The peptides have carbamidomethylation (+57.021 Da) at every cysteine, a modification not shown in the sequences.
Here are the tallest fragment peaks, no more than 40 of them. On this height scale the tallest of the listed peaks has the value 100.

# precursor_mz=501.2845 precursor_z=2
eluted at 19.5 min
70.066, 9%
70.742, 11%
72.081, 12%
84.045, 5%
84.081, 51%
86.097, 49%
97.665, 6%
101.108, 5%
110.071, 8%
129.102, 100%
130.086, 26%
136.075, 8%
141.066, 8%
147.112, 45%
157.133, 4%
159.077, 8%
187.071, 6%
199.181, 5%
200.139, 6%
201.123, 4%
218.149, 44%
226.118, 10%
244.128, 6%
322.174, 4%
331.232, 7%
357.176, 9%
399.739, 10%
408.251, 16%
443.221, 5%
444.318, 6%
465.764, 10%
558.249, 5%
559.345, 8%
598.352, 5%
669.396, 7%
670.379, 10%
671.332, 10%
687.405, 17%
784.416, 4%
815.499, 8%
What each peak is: 84.045 Q-NH3 immonium, 84.081 K-NH3 immonium, 86.097 L/I immonium, 101.108 K immonium, 129.102 y1-H2O, 130.086 y1-NH3, 147.112 y1, 159.077 a2, 187.071 b2, 200.139 y2-H2O, 201.123 y2-NH3, 218.149 y2, 244.128 internal N[Deamidated]K, 331.232 y3, 357.176 internal QDL, 399.739 y7-NH3++, 408.251 y7++, 443.221 b4, 444.318 y4, 465.764 y8++, 558.249 b5, 559.345 y5, 669.396 y6-H2O, 670.379 y6-NH3, 671.332 b6, 687.405 y6, 784.416 b7, 815.499 y7
Suggested sequence: AN[Deamidated]KQDLIAK 99%
Chemical formula: C43H76N12O15; Calculated mass: 1000.5553 Da; Bonds covered: 8 of 8; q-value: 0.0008; Residues whose order the peaks leave open: none

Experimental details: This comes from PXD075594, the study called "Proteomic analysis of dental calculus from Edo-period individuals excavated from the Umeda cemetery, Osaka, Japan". Palaeoproteomic analysis of dental calculus from premodern commoners buried in an urban cemetery, used to identify dietary proteins and assess the accessibility of food items. Calculus from each individual was extracted separately, and EDTA and pellet fractions were analysed by LC-MS/MS alongside bone collagen stable isotope analysis. Calculus (<10 mg) decalcified with EDTA (Tryps-IN protocol); EDTA supernatant and washed pellet fractions digested with trypsin and Lys-C, C18 StageTip cleanup; LC-MS/MS on Orbitrap Q Exactive Plus. Recorded for this sample: organism: Homo sapiens; material: dental calculus (archaeological). Digestion was done with trypsin. Spectra from Q Exactive Plus, fragmentation method HCD.